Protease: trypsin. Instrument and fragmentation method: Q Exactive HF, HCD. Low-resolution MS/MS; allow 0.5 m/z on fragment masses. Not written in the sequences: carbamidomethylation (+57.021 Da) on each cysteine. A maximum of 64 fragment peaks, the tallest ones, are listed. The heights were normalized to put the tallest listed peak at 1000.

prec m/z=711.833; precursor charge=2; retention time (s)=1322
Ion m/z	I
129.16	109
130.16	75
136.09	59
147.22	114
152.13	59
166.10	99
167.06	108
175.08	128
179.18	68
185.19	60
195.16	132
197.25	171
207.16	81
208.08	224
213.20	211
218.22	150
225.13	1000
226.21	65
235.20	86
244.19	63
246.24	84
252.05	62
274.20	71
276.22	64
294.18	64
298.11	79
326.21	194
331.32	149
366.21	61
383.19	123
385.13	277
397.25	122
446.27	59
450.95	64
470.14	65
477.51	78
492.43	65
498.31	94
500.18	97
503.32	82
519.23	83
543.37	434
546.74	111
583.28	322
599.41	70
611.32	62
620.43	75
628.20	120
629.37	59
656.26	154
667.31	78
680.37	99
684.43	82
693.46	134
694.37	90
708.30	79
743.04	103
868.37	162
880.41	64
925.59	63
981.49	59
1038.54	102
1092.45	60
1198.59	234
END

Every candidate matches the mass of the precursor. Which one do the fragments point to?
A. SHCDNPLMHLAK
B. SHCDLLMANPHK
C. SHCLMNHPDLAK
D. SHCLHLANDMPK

The answer is C, SHCLMNHPDLAK. Matched b and y ions per candidate: 11 for A, 7 for B, 19 for C and 9 for D.

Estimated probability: 0.99
Peak annotations: 225.13 is b2; 543.37 is y5; 385.13 is b3; 1198.59 is y10; 208.08 is b2-NH3; 197.25 is a2; 218.22 is y2; 331.32 is y3; 147.22 is y1; 546.74 is b9 2+; 129.16 is y1-H2O; 1038.54 is y9; 680.37 is y6; 498.31 is b4; 207.16 is b2-H2O; 880.41 is b7; 925.59 is y8; 611.32 is b5-H2O; 1092.45 is b9; 446.27 is y4